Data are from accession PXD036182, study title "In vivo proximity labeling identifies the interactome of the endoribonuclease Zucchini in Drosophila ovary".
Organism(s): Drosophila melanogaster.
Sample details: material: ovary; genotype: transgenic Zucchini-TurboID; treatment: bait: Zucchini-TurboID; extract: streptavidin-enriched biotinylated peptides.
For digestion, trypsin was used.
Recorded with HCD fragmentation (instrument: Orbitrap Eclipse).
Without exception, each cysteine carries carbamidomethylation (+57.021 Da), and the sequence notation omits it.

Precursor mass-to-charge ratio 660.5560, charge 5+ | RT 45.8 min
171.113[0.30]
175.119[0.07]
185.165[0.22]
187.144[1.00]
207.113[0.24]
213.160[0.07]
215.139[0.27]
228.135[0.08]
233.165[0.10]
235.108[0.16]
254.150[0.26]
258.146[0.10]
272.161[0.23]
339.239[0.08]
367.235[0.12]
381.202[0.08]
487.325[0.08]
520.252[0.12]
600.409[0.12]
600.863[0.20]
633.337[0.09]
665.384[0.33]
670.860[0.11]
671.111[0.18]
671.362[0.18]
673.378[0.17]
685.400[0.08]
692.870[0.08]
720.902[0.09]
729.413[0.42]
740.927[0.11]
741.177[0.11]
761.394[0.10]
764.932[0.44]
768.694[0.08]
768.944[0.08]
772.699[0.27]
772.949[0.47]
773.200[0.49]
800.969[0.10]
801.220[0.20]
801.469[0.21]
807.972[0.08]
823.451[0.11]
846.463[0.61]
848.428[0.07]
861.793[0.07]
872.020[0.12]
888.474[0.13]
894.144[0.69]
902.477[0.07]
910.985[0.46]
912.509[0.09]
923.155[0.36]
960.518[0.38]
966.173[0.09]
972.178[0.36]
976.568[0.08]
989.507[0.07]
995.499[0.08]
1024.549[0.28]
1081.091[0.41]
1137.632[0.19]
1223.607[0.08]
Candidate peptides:
- AVTIFSPDGHLLQVEYAQEAVRKGSTAVGVR (high, 99%)
Modified residues: none | Mass error: -1.0 ppm | Bonds covered: 18 of 30 | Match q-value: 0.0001 | Taxon: Drosophila melanogaster | Residues the ladder does not order: A1-V2, G9-H10, A20-V30
Marked peaks:
| m/z | ion |
|---|---|
| 187.14 | internal TI-CO |
| 894.14 | y25+++ |
| 846.46 | y16++ |
| 910.99 | y17++ |
| 764.93 | y15++ |
| 729.41 | y14++ |
| 1081.09 | y20++ |
| 960.52 | y18++ |
| 972.18 | y27+++ |
| 923.16 | y26+++ |
| 665.38 | y13++ |
| 171.11 | b2 |
| 1024.55 | y19++ |
| 215.14 | internal TI |
| 254.15 | b3-H2O |
| 207.11 | internal FS-CO |
| 272.16 | b3 |
| 600.86 | y12++ |
| 1137.63 | y21++ |
| 235.11 | internal FS |
| 520.25 | internal PDGHL |
| 367.24 | b4-H2O |
| 823.45 | y23+++ |
| 633.34 | internal PDGHLL |
| 720.90 | y14-NH3++ |
| 228.14 | internal QV |
| 902.48 | y17-NH3++ |
| 861.79 | y24+++ |
| 175.12 | y1 |